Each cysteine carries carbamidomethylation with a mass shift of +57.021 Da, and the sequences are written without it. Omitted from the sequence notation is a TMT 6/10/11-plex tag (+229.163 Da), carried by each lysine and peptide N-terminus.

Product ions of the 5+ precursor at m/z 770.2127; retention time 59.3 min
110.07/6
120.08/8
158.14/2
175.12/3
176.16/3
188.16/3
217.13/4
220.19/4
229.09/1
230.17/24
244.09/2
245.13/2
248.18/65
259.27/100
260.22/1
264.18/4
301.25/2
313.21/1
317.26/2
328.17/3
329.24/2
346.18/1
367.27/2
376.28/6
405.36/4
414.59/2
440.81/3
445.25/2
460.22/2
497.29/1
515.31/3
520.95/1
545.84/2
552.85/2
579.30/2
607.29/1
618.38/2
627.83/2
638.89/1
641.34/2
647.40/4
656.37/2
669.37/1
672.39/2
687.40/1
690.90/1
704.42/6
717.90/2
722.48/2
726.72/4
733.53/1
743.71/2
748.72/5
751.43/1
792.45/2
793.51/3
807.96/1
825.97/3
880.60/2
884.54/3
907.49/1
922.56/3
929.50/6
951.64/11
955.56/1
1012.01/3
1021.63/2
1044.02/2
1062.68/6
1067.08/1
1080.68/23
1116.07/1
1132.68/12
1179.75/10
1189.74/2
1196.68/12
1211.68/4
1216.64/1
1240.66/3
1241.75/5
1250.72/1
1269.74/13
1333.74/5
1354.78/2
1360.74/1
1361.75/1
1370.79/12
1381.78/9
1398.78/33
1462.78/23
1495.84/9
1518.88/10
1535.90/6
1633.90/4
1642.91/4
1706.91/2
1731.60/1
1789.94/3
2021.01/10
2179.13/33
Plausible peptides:
1. M(+15.99)TTPYKHEPFTNFQDQNNVEAFKK [99%]
Modifications: oxidation on M1; Theoretical neutral mass: 3846.0222 Da; Precursor mass error: +1.3 ppm; Matched intensity: 43%; Protein: 1-pyrroline-5-carboxylate dehydrogenase 2 (putC, P94391); Measured neutral mass: 3846.027 Da; Stretches of unproven order: M1-T3, P4-K6, P9-F10, T11-N12, F13-Q14
Assignments:
- y1, 376.28
- y2, 733.53
- y2^2, 367.27
- y3, 880.60
- y3^2, 440.81
- y4, 951.64
- y5, 1080.68
- y6, 1179.75
- y7^2, 647.40
- y8^2, 704.42
- y9, 1535.90
- y10^2, 825.97
- b3, 579.30
- b6, 1196.68
- b7, 1333.74
- b7^3, 445.25
- b8, 1462.78
- b10, 1706.91
- b12^3, 641.34
- y5-18, 1062.68
- y7-17^2, 638.89
- y9-17, 1518.88
- y10-17, 1633.90
- b3-64, 515.31
- b6-64, 1132.68
- b7-64, 1269.74
- b8-64, 1398.78
- b9-64, 1495.84
- b10-64, 1642.91
- b11-18, 1789.94
- internal-PFT-18, 328.17
- internal-PFT, 346.18
- internal-PFTN, 460.22
- internal-PFTNF, 607.29
- internal-PYK, 618.38
- H immonium, 110.07
- F immonium, 120.08
- cleaved tag, 230.17

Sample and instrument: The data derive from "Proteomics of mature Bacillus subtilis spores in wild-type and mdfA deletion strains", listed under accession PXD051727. Material from Bacillus subtilis PY79 was analysed. Experimental condition: strain: PY79; material: mature spores; extract: high pH reversed-phase peptide fraction; fraction: 6. For digestion, trypsin was used. Instrument of acquisition: Orbitrap Fusion.